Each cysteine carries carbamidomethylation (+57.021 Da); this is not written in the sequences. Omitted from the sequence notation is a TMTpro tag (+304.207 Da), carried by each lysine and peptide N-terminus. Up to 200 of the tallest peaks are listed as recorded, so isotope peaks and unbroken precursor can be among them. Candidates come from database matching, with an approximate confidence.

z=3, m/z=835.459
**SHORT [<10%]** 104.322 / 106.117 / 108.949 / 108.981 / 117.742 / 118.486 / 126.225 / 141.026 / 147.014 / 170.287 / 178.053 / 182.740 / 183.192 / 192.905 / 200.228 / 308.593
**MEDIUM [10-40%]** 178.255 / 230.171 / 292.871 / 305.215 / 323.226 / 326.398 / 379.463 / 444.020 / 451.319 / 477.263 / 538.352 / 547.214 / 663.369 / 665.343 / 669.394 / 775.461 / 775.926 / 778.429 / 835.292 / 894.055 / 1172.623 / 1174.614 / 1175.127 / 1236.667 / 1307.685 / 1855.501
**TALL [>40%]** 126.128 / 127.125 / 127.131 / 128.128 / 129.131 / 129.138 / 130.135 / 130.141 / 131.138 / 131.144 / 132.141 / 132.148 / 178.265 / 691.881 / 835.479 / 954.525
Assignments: 126.128 -> tag reporter | 127.125 -> tag reporter | 127.131 -> tag reporter | 128.128 -> tag reporter | 129.131 -> tag reporter | 129.138 -> tag reporter | 130.135 -> tag reporter | 130.141 -> tag reporter | 131.138 -> tag reporter | 131.144 -> tag reporter | 132.141 -> tag reporter | 132.148 -> tag reporter | 305.215 -> cleaved tag | 451.319 -> y1 | 477.263 -> b2 | 538.352 -> y2 | 663.369 -> b9^2 | 669.394 -> y3 | 691.881 -> b10^2 | 775.926 -> b12^2 | 954.525 -> y6 | 1236.667 -> y10 | 1307.685 -> y11
Ranking:
  GDKGGSSAGGPAPSTMSK (confidence 0.99)
Mods: only the fixed ones; Formula: C87[13C]21H181N23[15N]6O35S; Calculated monoisotopic mass: 2503.3522 Da; Intensity explained: 70%; Cleavages seen: 9 of 17; Source protein: Ribose-5-phosphate isomerase (Rpia, P47968); Residues: 53-70; Organism: Mus musculus; Neutral mass: 2503.355 Da; Order not fixed by the main ion series: G1-D2, K3-S7, P11-A12, P13-T15

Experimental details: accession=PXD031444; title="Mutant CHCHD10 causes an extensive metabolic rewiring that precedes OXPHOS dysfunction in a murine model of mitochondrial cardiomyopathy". Sample organism: Mus musculus. Sample conditions: material: heart. The digesting enzyme was trypsin. Peptides were fragmented with HCD and the spectra were recorded on Orbitrap Fusion Lumos.